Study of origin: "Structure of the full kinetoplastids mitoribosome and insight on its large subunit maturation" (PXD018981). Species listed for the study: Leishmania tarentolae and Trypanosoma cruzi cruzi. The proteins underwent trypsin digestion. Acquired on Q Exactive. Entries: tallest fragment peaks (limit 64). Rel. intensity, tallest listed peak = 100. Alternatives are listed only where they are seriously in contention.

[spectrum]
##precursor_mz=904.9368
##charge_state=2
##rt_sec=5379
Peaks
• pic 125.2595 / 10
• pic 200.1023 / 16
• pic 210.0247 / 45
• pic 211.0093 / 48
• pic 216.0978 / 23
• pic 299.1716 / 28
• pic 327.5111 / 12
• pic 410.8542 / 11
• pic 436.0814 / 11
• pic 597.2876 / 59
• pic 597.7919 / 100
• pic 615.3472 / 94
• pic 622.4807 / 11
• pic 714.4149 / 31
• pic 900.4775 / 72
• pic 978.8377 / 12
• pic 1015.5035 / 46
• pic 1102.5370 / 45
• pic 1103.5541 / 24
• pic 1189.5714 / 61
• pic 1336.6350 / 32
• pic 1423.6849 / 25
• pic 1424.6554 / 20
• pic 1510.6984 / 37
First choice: VAQSSFSSN(+0.98)GEVPETLR
How sure: 99%
Mods: deamidation on N9; Chemical formula: C76H121N21O30; Theoretical neutral mass: 1807.8588 Da; Share of listed intensity explained: 58%; Backbone bonds with an ion: 9 of 16
Peak identities:
m/z 615.3472: y(5)
m/z 714.4149: y(6)
m/z 900.4775: y(8)
m/z 1015.5035: y(9)
m/z 1102.5370: y(10)
m/z 1189.5714: y(11)
m/z 1336.6350: y(12)
m/z 1423.6849: y(13)
m/z 1510.6984: y(14)
m/z 299.1716: b(3)
m/z 200.1023: int AQ
m/z 216.0978: int QS